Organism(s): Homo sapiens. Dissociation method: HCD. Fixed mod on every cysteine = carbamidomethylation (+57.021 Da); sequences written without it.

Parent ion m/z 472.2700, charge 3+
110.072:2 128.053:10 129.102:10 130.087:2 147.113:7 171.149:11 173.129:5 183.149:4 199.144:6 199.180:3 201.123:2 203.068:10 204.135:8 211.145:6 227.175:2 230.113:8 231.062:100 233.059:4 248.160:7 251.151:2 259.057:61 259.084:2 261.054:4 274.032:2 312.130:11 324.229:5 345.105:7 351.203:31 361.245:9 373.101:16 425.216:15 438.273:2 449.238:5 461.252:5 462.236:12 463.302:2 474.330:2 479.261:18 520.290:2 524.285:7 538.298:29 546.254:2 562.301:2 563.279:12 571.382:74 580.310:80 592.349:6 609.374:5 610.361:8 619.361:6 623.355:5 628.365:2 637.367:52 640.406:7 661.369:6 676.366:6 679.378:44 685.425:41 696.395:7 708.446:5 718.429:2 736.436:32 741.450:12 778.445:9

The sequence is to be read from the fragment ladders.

The precursor at m/z 472.2700 with charge 3+ has a neutral mass of 1413.788 Da.

y ladder, starting at 19.018 for water plus a proton, read from the C-terminus:
y1 147.113: +128.095 = K
y2 204.135: +57.022 = G
y3 351.203: +147.068 = F
y4 479.261: +128.058 = Q
y5 580.310: +101.049 = T
y6 679.378: +99.068 = V
y7 778.445: +99.067 = V
Between the last y ion and the whole peptide (MH+): 636.35 = an unread stretch

From a start of one proton (1.007), the b ions read from the N-terminal end:
b? 312.130: +311.123 = an unread stretch
b? 425.216: +113.086 = L/I
b? 538.298: +113.082 = L/I
b? 637.367: +99.069 = V
b? 736.436: +99.069 = V

Sequence with mass gaps: [gap 311.123]LLVVVTQFGK. Read L as L or I.

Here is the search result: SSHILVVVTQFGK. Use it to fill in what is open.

Gap 311.123 -> SSH (311.123)
Calculated mass 1413.798 Da; observed 1413.788 Da.

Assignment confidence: very likely, 90%
Peak annotations: {"immonium H": 110.07, "y1-H2O": 129.10, "y1-NH3": 130.09, "y1": 147.11, "int(VV-CO)": 171.15, "int(VT-CO)": 173.13, "int(VV)": 199.14, "int(IL-CO)": 199.18, "int(VT)": 201.12, "y2": 204.14, "int(IL)": 227.18, "int(TQ)": 230.11, "int(HI)": 251.15, "b3": 312.13, "y3": 351.20, "b4": 425.22, "y4-H2O": 461.25, "y4-NH3": 462.24, "int(HILV)": 463.30, "y4": 479.26, "b5-H2O": 520.29, "b5": 538.30, "y5-H2O": 562.30, "y5-NH3": 563.28, "y5": 580.31, "a6": 609.37, "b6-H2O": 619.36, "b6": 637.37, "y6-H2O": 661.37, "y6": 679.38, "a7": 708.45, "b7-H2O": 718.43, "b7": 736.44, "y7": 778.45}